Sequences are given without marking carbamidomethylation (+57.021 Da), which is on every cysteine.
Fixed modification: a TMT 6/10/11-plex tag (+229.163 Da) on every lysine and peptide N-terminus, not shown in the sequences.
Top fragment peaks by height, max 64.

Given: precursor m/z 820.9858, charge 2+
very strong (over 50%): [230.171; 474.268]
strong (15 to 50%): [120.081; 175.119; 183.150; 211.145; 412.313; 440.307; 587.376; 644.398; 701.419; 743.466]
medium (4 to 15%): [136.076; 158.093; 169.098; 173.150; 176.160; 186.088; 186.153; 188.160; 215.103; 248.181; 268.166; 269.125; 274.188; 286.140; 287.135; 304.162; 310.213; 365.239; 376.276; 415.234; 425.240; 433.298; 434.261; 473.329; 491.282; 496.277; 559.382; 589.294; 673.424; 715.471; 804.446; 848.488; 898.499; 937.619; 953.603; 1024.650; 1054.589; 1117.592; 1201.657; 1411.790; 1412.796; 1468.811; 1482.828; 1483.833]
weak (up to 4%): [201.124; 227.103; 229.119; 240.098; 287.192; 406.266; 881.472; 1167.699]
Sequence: PIFGVPLVDAVER
Reliability: almost certain, 99%
Elemental formula: C74[13C]4H126N17[15N]O20
Calculated monoisotopic mass: 1639.9500 Da
Precursor error: +4.3 ppm
Intensity explained: 69%
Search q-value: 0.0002
Source protein: RalA-binding protein 1 (Ralbp1, Q62172)
Observed mass: 1639.957 Da
Order not fixed by the main ion series: P1-I2, P6-L7, A10-V11
Assigned peaks:
120.081: imm. F
158.093: y1-NH3
175.119: y1
183.150: int(PL-CO)
201.124: int(VE-CO)
211.145: int(PL)
215.103: int(VD)
229.119: int(VE)
230.171: whole tag
286.140: int(VDA)
287.135: y2-NH3
304.162: y2
310.213: int(VPL)
412.313: a2
425.240: int(PLVD)
440.307: b2
474.268: y4
496.277: int(PLVDA)
559.382: a3
587.376: b3
589.294: y5
644.398: b4
715.471: a5
743.466: b5
881.472: y8-NH3
898.499: y8
953.603: b7
1054.589: y10
1167.699: b9
1201.657: y11

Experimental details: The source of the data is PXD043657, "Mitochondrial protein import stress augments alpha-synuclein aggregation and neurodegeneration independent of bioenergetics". The sample was taken from Mus musculus. The digesting enzyme was trypsin. Acquisition instrument: Orbitrap Fusion Lumos.